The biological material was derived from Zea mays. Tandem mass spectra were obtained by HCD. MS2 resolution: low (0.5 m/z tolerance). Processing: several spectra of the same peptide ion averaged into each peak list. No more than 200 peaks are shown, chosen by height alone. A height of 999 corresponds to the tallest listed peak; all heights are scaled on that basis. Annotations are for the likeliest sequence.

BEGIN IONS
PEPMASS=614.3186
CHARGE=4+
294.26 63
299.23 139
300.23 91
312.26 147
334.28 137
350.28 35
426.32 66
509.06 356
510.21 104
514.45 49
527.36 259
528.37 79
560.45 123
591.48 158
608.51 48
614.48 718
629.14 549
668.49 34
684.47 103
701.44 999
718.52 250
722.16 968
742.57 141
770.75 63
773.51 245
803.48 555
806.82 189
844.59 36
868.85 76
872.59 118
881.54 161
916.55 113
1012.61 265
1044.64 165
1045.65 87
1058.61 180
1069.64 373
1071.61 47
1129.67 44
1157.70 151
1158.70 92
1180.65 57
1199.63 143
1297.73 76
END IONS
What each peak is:
y2 +HR: 312.26
y4 +QS: 527.36
y6 +SS: 701.44
y9 +PIT: 1012.61
y10 +G: 1069.64
y12 +VE: 1297.73
b6: 718.52
b7 +Y: 881.54
b8 +Y: 1044.64
b9 +L: 1157.70
b10++ +V: 629.14
b12++ +EG: 722.16
b13++ +P: 770.75
y2-H2O: 294.26
y11-H2O: 1180.65
a9: 1129.67
a5 or y11-NH3++: 591.48
b11-H2O++ or y6-NH3: 684.47
y4 M+1: 528.37
b8 M+1: 1045.65
b9 M+1: 1158.70
Ranked matches:
* LRDPHVYYLVEGPITSSQSHR (prob. 99%)
PTMs: none
Share of listed intensity explained: 58%
Bonds covered: 11 of 20